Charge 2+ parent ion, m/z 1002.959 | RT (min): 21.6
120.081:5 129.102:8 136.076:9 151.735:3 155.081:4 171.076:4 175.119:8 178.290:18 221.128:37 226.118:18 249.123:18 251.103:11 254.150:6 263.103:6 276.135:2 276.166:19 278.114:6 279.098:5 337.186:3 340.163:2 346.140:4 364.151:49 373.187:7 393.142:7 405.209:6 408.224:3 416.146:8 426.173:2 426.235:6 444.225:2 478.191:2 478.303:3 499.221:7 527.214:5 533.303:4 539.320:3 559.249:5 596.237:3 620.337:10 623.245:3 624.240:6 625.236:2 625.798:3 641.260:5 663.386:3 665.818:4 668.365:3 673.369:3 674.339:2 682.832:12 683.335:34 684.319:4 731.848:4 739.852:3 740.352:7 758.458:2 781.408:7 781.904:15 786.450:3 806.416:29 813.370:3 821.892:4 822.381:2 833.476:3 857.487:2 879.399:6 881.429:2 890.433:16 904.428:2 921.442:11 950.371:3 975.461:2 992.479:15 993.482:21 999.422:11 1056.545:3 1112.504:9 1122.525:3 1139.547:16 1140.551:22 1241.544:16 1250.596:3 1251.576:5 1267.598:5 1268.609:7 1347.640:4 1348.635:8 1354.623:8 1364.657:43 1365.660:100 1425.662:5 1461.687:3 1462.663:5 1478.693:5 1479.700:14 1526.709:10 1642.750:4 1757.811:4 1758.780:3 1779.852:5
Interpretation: TFDYNPQFADWSKETR - 0.99
Elemental formula: C91H125N23O29
Matched intensity: 44%
Bonds covered: 14 of 15
Neutral mass: 2003.903 Da
Order not fixed by the main ion series: T1-F2
Fragment ions:
  120.081 imm(F)
  136.076 imm(Y)
  175.119 y1
  221.128 a2
  249.123 b2
  276.166 y2
  340.163 int NPQ
  346.140 b3-H2O
  364.151 b3
  373.187 int PQF
  393.142 int DYN
  405.209 y3
  444.225 int PQFA
  499.221 a4
  527.214 b4
  533.303 y4
  559.249 int PQFAD
  620.337 y5
  623.245 b5-H2O
  625.798 y10-NH3++
  641.260 b5
  682.832 y11++
  739.852 y12++
  806.416 y6
  921.442 y7
  975.461 y8-NH3
  992.479 y8
  1122.525 y9-NH3
  1139.547 y9
  1140.551 y9 M+1
  1267.598 y10
  1268.609 y10 M+1
  1347.640 y11-NH3
  1364.657 y11
  1461.687 y12-NH3
  1478.693 y12

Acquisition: This sample is of Mus musculus origin. Conditions of this sample: material: chromatoid body from testis; genotype: Smg6 germ-cell conditional knockout (Ngn3-Cre); extract: DDX4 immunoprecipitation (chromatoid body isolation). The digesting enzyme was trypsin. The mass spectrometer used was LTQ Orbitrap Elite, with HCD as the fragmentation method.